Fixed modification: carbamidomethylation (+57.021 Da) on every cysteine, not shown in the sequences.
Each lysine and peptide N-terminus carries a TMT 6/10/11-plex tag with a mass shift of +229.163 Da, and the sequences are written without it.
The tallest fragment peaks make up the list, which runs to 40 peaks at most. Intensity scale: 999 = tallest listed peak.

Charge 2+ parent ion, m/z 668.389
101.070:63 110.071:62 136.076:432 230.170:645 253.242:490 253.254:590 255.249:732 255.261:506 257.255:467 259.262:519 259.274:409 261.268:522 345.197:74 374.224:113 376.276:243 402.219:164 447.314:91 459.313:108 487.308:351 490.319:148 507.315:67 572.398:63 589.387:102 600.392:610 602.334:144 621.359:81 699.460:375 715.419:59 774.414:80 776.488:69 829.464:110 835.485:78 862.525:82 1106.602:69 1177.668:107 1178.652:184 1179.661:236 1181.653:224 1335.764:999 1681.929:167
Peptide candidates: {"GDVTINMK": "90%"}
Explained intensity: 25%
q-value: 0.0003
From protein: Sterol carrier protein 2 (MGAL_10B089767, A0A8B6FV39)
Neutral mass: 1334.763 Da
Residues the ladder does not order: G1-D2
What each peak is:
376.28: y1
507.32: y2
621.36: y3
835.49: y5
402.22: b2
602.33: b4
715.42: b5
829.46: b6
374.22: a2
1335.76: p
230.17: whole tag

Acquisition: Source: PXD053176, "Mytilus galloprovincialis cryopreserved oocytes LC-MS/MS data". The analysed material came from Mytilus galloprovincialis. The sample: material: oocytes; multiplexed conditions: seawater control, DMSO 1.5 M, ethylene glycol 1.5 M, each cryoprotectant with flash freezing or monitored slow freezing; fraction: 4. Proteolytic enzyme: trypsin. For these measurements the instrument was LTQ Orbitrap Elite.